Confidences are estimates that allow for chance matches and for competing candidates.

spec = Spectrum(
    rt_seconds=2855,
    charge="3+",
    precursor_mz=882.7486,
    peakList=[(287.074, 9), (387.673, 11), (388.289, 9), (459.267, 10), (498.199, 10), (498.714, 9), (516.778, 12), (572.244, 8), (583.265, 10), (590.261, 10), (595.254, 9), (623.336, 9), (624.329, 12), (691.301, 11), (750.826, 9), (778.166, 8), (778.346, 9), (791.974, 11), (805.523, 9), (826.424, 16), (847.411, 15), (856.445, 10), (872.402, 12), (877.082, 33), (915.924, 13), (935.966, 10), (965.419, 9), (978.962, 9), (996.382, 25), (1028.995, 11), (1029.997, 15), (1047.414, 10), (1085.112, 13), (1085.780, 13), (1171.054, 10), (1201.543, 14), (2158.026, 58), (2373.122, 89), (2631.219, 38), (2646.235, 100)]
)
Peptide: C(cam)ISQTTSC(cam)GPPPDVNDADTIELKK
Estimated probability: 90%
Other contenders: -
Modified residues: carbamidomethylation on C1 and carbamidomethylation on C8
Chemical formula: C109H180N30O42S2
Monoisotopic mass: 2645.2313 Da
Precursor mass error: -2.8 ppm
Cleavages seen: 10 of 23
Neutral mass: 2645.224 Da
Residues the ladder does not order: C1-I2, S3-Q4, C8-G9, P10-D13, V14-N15, A17-E21, L22-K24
Peak annotations:
m/z 388.29: y3
m/z 459.27: y8(2+)
m/z 516.78: y9(2+)
m/z 623.34: y11(2+)
m/z 826.42: y15(2+)
m/z 1029.00: y19(2+)
m/z 2158.03: y20
m/z 2373.12: y22
m/z 590.26: b5
m/z 691.30: b6
m/z 778.35: b7
m/z 572.24: b5-H2O
m/z 877.08: parent-NH3(3+)
m/z 2646.24: parent

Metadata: The proteins underwent trypsin digestion. MS instrument: timsTOF Pro.